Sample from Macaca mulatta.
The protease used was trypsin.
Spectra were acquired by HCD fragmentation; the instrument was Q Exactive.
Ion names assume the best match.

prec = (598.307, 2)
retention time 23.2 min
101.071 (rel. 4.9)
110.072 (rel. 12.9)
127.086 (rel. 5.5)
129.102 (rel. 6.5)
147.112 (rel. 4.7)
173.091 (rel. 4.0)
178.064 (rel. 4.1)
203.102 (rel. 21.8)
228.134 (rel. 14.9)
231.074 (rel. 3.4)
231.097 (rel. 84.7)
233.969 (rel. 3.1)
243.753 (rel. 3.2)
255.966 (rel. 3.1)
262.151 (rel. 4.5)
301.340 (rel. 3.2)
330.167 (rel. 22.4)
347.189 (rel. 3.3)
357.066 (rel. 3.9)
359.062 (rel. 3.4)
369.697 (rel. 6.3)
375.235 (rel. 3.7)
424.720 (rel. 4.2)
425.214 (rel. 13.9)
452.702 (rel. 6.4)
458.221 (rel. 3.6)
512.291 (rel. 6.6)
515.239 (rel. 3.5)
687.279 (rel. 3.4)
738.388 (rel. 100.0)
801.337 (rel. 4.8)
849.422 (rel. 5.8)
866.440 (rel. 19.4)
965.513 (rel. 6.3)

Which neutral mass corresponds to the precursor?
1194.599 Da, i.e. (m/z − 1.00728) × 2.

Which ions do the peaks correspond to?
262.151 = y2 +SR | 375.235 = y3 +L | 512.291 = y4 +H | 738.388 = y6 +PE | 369.697 = y6^2+ | 866.440 = y7 +Q | 965.513 = y8 +V | 231.097 = b2 +TE | 330.167 = b3 +V | 458.221 = b4 +Q | 849.422 = y7-NH3 | 424.720 = y7-H2O^2+ | 425.214 = y7-NH3^2+ | 203.102 = a2 | 228.134 = internal VQ | 101.071 = imm. Q | 110.072 = imm. H

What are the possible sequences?
#1 TEVQPEHLSR	0.99

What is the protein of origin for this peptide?
Cell growth regulator with EF hand domain protein 1 (CGREF1, F7GPR1), residues 176 to 185 (not unique: other genes encoding it, 1).

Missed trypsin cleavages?
Zero missed sites.